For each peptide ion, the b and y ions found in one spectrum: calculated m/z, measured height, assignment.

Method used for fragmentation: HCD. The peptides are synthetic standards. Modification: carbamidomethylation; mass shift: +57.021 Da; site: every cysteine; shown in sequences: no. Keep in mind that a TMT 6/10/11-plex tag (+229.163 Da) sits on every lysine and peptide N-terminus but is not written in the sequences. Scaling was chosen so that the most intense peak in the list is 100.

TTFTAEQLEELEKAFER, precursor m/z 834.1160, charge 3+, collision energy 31
175.119 = 58 [y1+]
226.119 = 5 [y3++]
304.162 = 5 [y2+]
331.218 = 26 [b1+]
432.266 = 12 [b2+]
440.266 = 42 [y5++]
451.230 = 9 [y3+]
522.267 = 14 [y4+]
561.329 = 44 [y7++]
579.334 = 14 [b3+]
625.851 = 42 [y8++]
680.382 = 19 [b4+]
690.372 = 9 [y9++]
746.914 = 14 [y10++]
751.419 = 33 [b5+]
810.943 = 35 [y11++]
875.465 = 12 [y12++]
879.525 = 9 [y5+]
880.461 = 47 [b6+]
910.983 = 12 [y13++]
961.507 = 33 [y14++]
990.041 = 21 [b13++]
1025.559 = 26 [b14++]
1035.041 = 28 [y15++]
1085.565 = 51 [y16++]
1099.093 = 16 [b15++]
1121.652 = 21 [y7+]
1163.615 = 100 [b16++]
1250.647 = 26 [b9+]
1379.689 = 28 [b10+]
1492.821 = 14 [y10+]
1621.816 = 12 [b12+]

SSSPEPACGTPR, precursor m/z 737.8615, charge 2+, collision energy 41
175.119 = 20 [y1+]
272.172 = 35 [y2+]
317.202 = 36 [b1+]
373.219 = 4 [y3+]
404.234 = 34 [b2+]
430.241 = 11 [y4+]
491.266 = 53 [b3+]
588.319 = 2 [b4+]
590.271 = 7 [y5+]
661.309 = 4 [y6+]
717.362 = 100 [b5+]
758.361 = 89 [y7+]
814.414 = 9 [b6+]
885.452 = 17 [b7+]
887.404 = 5 [y8+]
984.457 = 32 [y9+]
1045.482 = 5 [b8+]
1071.489 = 11 [y10+]
1102.504 = 5 [b9+]
1158.521 = 15 [y11+]
1203.551 = 4 [b10+]

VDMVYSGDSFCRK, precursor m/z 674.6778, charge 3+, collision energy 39
329.239 = 22 [b1+]
346.707 = 3 [y3++]
376.276 = 75 [y1+]
444.266 = 67 [b2+]
463.758 = 100 [y5++]
575.306 = 44 [b3+]
674.374 = 89 [b4+]
724.364 = 6 [y10++]
789.884 = 16 [y11++]
837.438 = 14 [b5+]
839.476 = 5 [y4+]
847.397 = 11 [y12++]
981.491 = 3 [b7+]
1096.518 = 17 [b8+]
1098.556 = 5 [y7+]
1183.550 = 5 [b9+]
1185.588 = 8 [y8+]
1348.652 = 6 [y9+]

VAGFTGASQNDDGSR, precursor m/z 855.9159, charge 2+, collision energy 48
175.119 = 55 [y1+]
262.151 = 5 [y2+]
319.172 = 100 [y3+]
329.239 = 50 [b1+]
400.276 = 24 [b2+]
434.199 = 23 [y4+]
457.297 = 28 [b3+]
549.226 = 2 [y5+]
604.366 = 10 [b4+]
705.413 = 4 [b5+]
762.435 = 8 [b6+]
833.472 = 3 [b7+]

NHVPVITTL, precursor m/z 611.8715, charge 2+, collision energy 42
132.102 = 4 [y1+]
233.150 = 11 [y2+]
339.200 = 19 [b4++]
344.213 = 21 [b1+]
388.734 = 12 [b5++]
481.272 = 100 [b2+]
580.340 = 70 [b3+]
677.393 = 3 [b4+]
776.462 = 6 [b5+]

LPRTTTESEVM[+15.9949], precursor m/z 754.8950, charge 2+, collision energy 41
166.053 = 75 [y1+]
265.122 = 19 [y2+]
343.254 = 75 [b1+]
399.755 = 4 [b5++]
440.307 = 2 [b2+]
450.279 = 6 [b6++]
514.801 = 41 [b7++]
558.317 = 39 [b8++]
596.408 = 5 [b3+]
622.838 = 100 [b9++]
672.372 = 11 [b10++]
798.503 = 3 [b5+]
899.551 = 3 [b6+]
1028.594 = 19 [b7+]
1115.626 = 17 [b8+]
1244.668 = 44 [b9+]

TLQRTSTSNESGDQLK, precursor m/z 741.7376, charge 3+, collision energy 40
331.218 = 22 [b1+]
364.734 = 9 [b4++]
376.276 = 100 [y1+]
415.258 = 2 [b5++]
444.302 = 22 [b2+]
458.774 = 2 [b6++]
489.360 = 39 [y2+]
509.298 = 2 [b7++]
552.814 = 6 [b8++]
572.361 = 22 [b3+]
609.836 = 17 [b9++]
617.418 = 56 [y3+]
674.357 = 22 [b10++]
717.873 = 10 [b11++]
728.462 = 3 [b4+]
732.445 = 12 [y4+]
746.384 = 7 [b12++]
789.467 = 27 [y5+]
803.897 = 80 [b13++]
867.926 = 25 [b14++]
876.499 = 29 [y6+]
924.468 = 7 [b15++]
946.997 = 7 [y15++]
1005.541 = 7 [y7+]
1119.584 = 6 [y8+]
1206.616 = 4 [y9+]
1218.664 = 5 [b9+]
1307.664 = 4 [y10+]
1347.707 = 7 [b10+]
1495.744 = 3 [y12+]
1606.787 = 11 [b13+]

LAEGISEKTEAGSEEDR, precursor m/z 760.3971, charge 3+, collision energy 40
175.119 = 100 [y1+]
290.146 = 45 [y2+]
343.254 = 51 [b1+]
414.291 = 26 [b2+]
419.188 = 16 [y3+]
543.334 = 28 [b3+]
600.355 = 32 [b4+]
635.263 = 5 [y5+]
643.890 = 7 [b8++]
675.839 = 9 [y10++]
692.285 = 11 [y6+]
694.414 = 6 [b9++]
713.440 = 15 [b5+]
758.935 = 15 [b10++]
763.322 = 26 [y7+]
783.876 = 7 [y12++]
800.472 = 9 [b6+]
892.364 = 7 [y8+]
929.514 = 8 [b7+]
933.450 = 5 [y15++]
1053.036 = 9 [b16++]

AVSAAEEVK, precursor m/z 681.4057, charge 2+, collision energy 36
301.207 = 99 [b1+]
376.276 = 100 [y1+]
400.276 = 70 [b2+]
475.344 = 49 [y2+]
487.308 = 30 [b3+]
558.345 = 32 [b4+]
604.387 = 35 [y3+]
629.382 = 13 [b5+]
733.429 = 12 [y4+]
758.425 = 37 [b6+]
804.466 = 38 [y5+]
875.504 = 12 [y6+]
887.467 = 58 [b7+]
962.536 = 76 [y7+]
986.536 = 34 [b8+]
1061.604 = 16 [y8+]